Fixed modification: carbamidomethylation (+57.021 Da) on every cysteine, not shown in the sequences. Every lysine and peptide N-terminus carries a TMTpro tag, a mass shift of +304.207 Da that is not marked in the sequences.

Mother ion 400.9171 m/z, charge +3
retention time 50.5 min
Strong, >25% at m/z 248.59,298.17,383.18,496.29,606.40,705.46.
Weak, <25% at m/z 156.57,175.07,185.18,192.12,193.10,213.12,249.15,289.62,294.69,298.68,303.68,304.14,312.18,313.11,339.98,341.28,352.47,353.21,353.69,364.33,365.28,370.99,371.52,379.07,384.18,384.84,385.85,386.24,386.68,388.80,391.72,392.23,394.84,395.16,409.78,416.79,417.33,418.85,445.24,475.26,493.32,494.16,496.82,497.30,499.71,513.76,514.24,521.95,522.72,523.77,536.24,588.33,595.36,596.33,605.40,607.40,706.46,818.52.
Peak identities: 496.29 y4+ | 606.40 b3+ | 383.18 y3+ | 705.46 b4+ | 248.59 y4++ | 298.17 y5++ | 312.18 y2+ | 493.32 b2+ | 353.21 b4++ | 607.40 b3+ isotope | 595.36 y5+ | 384.18 y3+ isotope | 706.46 b4+ isotope | 475.26 b2-H2O+ | 596.33 y5+ isotope | 175.07 y1+ | 818.52 b5+ | 588.33 b3-H2O+ | 494.16 b2+ isotope
Top hit: TSLVIAHR (0.80); else TSIVIAHR (0.15)
Mass alone cannot separate the I and L versions.

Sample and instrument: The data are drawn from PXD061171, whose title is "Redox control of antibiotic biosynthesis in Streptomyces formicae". Sample species: Streptomyces formicae. The protease used was trypsin. Measured on Orbitrap Eclipse (CID). Fragment m/z values are accurate only to about 0.5.